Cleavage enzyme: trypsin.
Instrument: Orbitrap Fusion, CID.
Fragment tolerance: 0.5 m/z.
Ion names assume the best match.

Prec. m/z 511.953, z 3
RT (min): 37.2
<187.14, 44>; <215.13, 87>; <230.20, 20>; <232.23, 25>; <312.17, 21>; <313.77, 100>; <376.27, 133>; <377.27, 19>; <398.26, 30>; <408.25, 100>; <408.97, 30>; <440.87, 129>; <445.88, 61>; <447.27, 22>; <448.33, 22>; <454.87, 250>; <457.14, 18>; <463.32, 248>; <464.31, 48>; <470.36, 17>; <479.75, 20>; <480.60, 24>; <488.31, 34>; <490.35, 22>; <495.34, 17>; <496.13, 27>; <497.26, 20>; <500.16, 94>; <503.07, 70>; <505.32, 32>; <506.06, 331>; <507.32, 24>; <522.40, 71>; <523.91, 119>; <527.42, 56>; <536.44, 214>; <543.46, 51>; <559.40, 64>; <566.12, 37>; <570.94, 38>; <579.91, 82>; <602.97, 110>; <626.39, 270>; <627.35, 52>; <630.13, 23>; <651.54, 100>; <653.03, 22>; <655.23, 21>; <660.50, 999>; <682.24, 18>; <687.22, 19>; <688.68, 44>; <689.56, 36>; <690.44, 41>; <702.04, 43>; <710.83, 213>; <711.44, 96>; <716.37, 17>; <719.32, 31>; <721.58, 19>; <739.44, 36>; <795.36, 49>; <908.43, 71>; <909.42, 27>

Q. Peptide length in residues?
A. A total of 12 residues.

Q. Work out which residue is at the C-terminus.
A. Lysine, i.e. K.

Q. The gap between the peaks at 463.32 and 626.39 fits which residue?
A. Measured gap 163.07 versus residue mass 163.06: a match to tyrosine (Y).

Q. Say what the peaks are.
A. {"376.27": "y1", "463.32": "y2", "626.39": "y3", "313.77": "y3++", "739.44": "y4", "523.91": "y7++", "559.40": "y8++", "602.97": "y9++", "660.50": "y10++", "440.87": "y10+++", "710.83": "y11++", "215.13": "b2", "488.31": "b5", "682.24": "b7", "795.36": "b8", "398.26": "b8++", "908.43": "b9", "454.87": "b9++", "536.44": "b10++", "579.91": "b11++", "651.54": "y10-H2O++", "312.17": "b3-H2O", "187.14": "a2", "506.06": "precursor-H2O+++", "377.27": "y1 M+1", "464.31": "y2 M+1", "627.35": "y3 M+1", "909.42": "b9 M+1"}

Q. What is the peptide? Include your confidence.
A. ITDSAGHILYSK(tmt) (confidence 99%)

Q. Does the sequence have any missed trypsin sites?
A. No site was missed.